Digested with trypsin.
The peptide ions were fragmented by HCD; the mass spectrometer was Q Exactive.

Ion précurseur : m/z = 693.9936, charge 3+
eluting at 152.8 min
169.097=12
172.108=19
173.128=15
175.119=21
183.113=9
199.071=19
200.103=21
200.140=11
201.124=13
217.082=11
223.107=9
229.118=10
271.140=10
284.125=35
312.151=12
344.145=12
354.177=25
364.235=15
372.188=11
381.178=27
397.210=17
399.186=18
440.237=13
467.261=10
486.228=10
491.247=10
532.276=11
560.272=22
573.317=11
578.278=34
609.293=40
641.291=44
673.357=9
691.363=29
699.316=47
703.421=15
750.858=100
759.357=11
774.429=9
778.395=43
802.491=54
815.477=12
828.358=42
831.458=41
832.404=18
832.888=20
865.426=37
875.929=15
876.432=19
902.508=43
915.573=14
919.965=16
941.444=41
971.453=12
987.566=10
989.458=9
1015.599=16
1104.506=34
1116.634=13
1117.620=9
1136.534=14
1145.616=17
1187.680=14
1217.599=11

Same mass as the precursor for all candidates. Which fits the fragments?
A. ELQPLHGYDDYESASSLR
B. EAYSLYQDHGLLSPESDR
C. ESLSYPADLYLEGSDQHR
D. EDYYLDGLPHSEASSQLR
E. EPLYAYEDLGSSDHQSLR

C, i.e. ESLSYPADLYLEGSDQHR. Matched b and y ions by option: 1 for A, 1 for B, 9 for C, 1 for D and 1 for E.

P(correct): 99%
Fragment annotation: 175.12 (y1); 199.07 (b2-H2O); 217.08 (b2); 284.13 (PAD internal); 397.21 (PADL internal); 399.19 (b4-H2O); 440.24 (y3); 560.27 (PADLY internal); 673.36 (PADLYL internal); 699.32 (y6); 750.86 (y13(2+)); 828.36 (y7); 941.44 (y8); 1104.51 (y9); 1217.60 (y10)